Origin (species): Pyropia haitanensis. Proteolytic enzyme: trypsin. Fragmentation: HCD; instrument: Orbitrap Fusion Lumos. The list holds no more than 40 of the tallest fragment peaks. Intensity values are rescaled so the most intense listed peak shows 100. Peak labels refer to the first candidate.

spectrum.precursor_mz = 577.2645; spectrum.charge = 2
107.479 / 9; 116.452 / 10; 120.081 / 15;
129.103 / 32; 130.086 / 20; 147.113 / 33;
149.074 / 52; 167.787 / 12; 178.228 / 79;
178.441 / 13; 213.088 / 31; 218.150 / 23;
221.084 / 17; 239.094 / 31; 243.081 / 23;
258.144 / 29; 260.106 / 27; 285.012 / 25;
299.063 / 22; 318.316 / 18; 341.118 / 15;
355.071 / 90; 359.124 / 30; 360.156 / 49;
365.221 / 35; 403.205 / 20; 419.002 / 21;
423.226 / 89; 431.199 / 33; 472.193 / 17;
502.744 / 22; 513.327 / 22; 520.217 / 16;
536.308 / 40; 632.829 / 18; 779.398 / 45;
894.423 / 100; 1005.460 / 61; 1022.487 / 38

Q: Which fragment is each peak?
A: 147.113 y1 +K, 423.226 y3 +FE, 536.308 y4 +I, 779.398 y6 +NE, 894.423 y7 +D, 1022.487 y8 +Q, 260.106 b2 +MQ, 129.103 y1-H2O, 130.086 y1-NH3, 258.144 y2-H2O, 1005.460 y8-NH3, 502.744 y8-H2O²⁺, 243.081 b2-NH3, 120.081 F immonium

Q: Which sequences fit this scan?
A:
- MQDNEIFEK: very high, 99%